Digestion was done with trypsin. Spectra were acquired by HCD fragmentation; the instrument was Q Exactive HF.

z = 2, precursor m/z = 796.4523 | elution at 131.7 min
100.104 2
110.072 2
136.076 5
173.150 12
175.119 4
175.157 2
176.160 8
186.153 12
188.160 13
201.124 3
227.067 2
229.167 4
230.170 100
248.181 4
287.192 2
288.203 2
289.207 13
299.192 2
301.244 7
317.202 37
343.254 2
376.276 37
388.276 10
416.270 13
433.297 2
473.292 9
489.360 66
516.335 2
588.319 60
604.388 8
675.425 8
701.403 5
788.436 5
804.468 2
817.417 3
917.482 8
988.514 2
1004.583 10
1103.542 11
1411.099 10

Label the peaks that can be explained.
- int. LS, 201.124
- cleaved tag, 230.170
- a1, 289.207
- b1, 317.202
- y1, 376.276
- a2, 388.276
- b2, 416.270
- b3, 473.292
- y2, 489.360
- b4, 588.319
- y3, 604.388
- y4, 675.425
- b5, 701.403
- b6, 788.436
- y5, 804.468
- b7, 917.482
- b8, 988.514
- y7, 1004.583
- b9, 1103.542

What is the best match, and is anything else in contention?
(+229.16)-SVGDLSEADLK(+229.16)
Conf.: 0.99
Next best: n/a

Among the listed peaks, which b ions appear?
b1, b2, b3, b4, b5, b6, b7, b8 and b9.

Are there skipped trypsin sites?
Zero.

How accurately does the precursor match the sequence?
A theoretical m/z of 796.4508 puts the error at +1.9 ppm.

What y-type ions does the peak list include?
y1, y2, y3, y4, y5 and y7.